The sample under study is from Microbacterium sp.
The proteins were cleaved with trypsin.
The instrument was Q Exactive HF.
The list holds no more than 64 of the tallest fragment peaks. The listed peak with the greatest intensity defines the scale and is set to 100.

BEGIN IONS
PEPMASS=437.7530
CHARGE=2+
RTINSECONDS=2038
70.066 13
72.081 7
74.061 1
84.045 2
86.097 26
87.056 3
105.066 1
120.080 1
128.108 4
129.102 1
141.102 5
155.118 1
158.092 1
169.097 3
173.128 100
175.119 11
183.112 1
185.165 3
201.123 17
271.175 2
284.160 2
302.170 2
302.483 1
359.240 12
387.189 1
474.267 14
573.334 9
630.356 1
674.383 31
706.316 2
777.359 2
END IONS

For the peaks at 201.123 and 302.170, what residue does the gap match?
The gap is 101.047, which matches threonine (T), residue mass 101.048.

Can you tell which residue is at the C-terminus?
Arginine, R.

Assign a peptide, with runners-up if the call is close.
SITVDAIR
Reliability: high

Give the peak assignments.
{"immonium V": 72.081, "immonium T": 74.061, "immonium L/I": 86.097, "y1-NH3": 158.092, "a2": 173.128, "y1": 175.119, "b2-H2O": 183.112, "b2": 201.123, "y2-NH3": 271.175, "b3-H2O": 284.160, "b3": 302.170, "y3": 359.240, "int. TVDA": 387.189, "y4": 474.267, "y5": 573.334, "y6": 674.383}

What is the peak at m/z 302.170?
mz=302.170; ion=b3; description=the first 3 residues (SIT), charge 1+

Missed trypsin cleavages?
No.

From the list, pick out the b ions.
b2 and b3.

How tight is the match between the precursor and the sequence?
The expected m/z is 437.7533, making the error -0.6 ppm.